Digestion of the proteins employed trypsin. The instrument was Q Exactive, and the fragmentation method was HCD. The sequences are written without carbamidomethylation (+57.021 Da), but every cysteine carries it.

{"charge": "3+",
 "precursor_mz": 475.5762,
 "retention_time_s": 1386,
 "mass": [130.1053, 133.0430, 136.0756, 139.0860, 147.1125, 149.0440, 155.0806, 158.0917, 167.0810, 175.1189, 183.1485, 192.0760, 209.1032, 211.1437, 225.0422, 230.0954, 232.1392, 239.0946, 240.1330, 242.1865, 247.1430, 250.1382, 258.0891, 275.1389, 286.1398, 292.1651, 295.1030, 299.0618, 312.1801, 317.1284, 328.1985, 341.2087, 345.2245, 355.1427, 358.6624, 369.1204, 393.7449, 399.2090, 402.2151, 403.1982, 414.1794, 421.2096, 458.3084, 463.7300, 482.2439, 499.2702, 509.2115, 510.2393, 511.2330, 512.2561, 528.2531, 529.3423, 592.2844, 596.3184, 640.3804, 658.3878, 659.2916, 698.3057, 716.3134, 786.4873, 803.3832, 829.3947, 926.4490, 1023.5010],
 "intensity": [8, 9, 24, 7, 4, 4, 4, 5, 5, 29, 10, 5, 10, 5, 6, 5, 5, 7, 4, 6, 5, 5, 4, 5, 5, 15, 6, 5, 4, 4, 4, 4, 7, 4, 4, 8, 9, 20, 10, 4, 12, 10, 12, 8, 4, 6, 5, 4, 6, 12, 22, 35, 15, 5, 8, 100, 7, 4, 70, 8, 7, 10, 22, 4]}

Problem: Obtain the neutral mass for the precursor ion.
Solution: Using (m/z − 1.00728) × 3, the mass is 1423.707 Da.

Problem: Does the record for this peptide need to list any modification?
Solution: No, none.

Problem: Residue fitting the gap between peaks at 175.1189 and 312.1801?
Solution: The distance between the peaks is 137.0612, which fits the residue mass of histidine (H), 137.0589.

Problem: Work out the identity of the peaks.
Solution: imm C(cam) = 133.0430, y1-NH3 = 158.0917, y1 = 175.1189, b2 = 242.1865, b4++ = 250.1382, y2 = 312.1801, int(CPP) = 355.1427, y6++ = 358.6624, y3 = 399.2090, b3 = 402.2151, y8++ = 463.7300, b4-NH3 = 482.2439, b4 = 499.2702, y4-H2O = 510.2393, y4-NH3 = 511.2330, y9++ = 512.2561, y4 = 528.2531, b5 = 596.3184, y5 = 659.2916, y6-H2O = 698.3057, y6 = 716.3134, y7 = 829.3947, y8 = 926.4490, y9 = 1023.5010

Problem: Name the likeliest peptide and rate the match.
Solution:
* IKCPPIGMESHR: firm